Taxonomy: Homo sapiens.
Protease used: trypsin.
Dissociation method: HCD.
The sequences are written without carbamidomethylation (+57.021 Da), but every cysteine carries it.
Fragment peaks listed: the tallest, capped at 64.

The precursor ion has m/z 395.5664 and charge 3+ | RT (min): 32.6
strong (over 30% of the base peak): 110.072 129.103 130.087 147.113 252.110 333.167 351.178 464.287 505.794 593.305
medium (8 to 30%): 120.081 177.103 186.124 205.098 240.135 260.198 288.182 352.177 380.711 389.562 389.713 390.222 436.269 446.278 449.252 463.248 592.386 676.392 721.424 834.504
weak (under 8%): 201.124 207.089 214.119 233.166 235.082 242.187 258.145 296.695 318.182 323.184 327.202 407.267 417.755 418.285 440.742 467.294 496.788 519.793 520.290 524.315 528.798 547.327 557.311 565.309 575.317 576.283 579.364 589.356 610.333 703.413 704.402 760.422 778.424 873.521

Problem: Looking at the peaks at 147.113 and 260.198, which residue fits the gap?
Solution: The gap comes to 113.085. The residue that fits is leucine or isoleucine (L/I), residue mass 113.084.

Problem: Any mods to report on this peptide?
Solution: Negative.

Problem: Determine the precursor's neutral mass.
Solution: By the relation M = (m/z − 1.00728) × 3, M is 1183.677 Da.

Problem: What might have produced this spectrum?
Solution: HNVLEKGFLK
Estimated confidence: confident, 99%

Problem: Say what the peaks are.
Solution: 110.072 Imm-H, 120.081 Imm-F, 129.103 y1-18, 130.087 y1-17, 147.113 y1, 177.103 GF-28 internal, 186.124 KG internal, 205.098 GF internal, 214.119 NV internal, 235.082 b2-17, 240.135 EK-18 internal, 242.187 y2-18, 252.110 b2, 258.145 EK internal, 260.198 y2, 288.182 y5-17^2, 296.695 y5^2, 318.182 GFL internal, 323.184 a3, 327.202 NVL internal, 333.167 b3-18, 351.178 b3, 380.711 b7-18^2, 389.562 p-18^3, 389.713 b7^2, 407.267 y3, 417.755 y7^2, 446.278 y4-18, 463.248 b8^2, 464.287 y4, 467.294 y8^2, 519.793 b9^2, 520.290 b9^2 iso1, 524.315 y9^2, 565.309 a5, 576.283 b5-17, 592.386 y5, 593.305 b5, 703.413 y6-18, 704.402 y6-17, 721.424 y6, 778.424 b7, 834.504 y7

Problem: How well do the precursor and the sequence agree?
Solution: By calculation the m/z is 395.5644, which means an error of +5.1 ppm.

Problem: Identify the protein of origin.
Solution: Coiled-coil domain-containing protein 91 (CCDC91, Q7Z6B0), residues 166 to 175.